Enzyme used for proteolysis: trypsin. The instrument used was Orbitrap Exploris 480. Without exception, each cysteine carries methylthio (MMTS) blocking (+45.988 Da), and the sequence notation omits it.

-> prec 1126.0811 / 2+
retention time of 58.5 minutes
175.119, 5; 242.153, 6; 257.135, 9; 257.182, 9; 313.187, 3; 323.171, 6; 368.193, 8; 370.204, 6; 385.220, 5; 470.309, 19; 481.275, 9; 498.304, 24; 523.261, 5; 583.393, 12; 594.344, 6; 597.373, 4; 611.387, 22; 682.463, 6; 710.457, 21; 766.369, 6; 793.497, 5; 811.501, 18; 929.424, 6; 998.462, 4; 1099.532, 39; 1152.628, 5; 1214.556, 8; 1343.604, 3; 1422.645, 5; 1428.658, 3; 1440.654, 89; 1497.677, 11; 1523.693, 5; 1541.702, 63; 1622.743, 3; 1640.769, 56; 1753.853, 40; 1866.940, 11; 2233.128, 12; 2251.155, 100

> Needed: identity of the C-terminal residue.
Arginine (R).

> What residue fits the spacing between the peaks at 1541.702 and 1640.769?
Gap: 99.067 | Match: valine (V) | Residue mass: 99.068

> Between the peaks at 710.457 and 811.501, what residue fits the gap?
Spacing 101.044 -> threonine (T), residue mass 101.048.

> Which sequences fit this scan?
KGAQIIVTPEDGIYGWSFNR
Confidence: 99%

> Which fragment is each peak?
y1 at 175.119, internal-AQI at 313.187, b4-NH3 at 368.193, b4 at 385.220, a5 at 470.309, b5-NH3 at 481.275, b5 at 498.304, y4 at 523.261, a6 at 583.393, b6 at 611.387, a7 at 682.463, b7 at 710.457, y6 at 766.369, b8-H2O at 793.497, b8 at 811.501, y7 at 929.424, y9 at 1099.532, b11 at 1152.628, y10 at 1214.556, y11 at 1343.604, y12-H2O at 1422.645, y12 at 1440.654, y13-H2O at 1523.693, y13 at 1541.702, y14 at 1640.769, y15 at 1753.853, y16 at 1866.940, precursor at 2251.155

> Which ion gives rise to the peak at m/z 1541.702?
m/z 1541.702 represents y13, namely the last 13 residues (TPEDGIYGWSFNR), charge 1+.

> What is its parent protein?
Pantetheinase (EOD39_10749, A0A662YUQ4, Acipenser ruthenus), residues 672 to 691.

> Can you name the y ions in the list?
y1, y4, y6, y7, y9, y10, y11, y12, y13, y14, y15 and y16.

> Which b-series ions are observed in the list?
b4, b5, b6, b7, b8 and b11.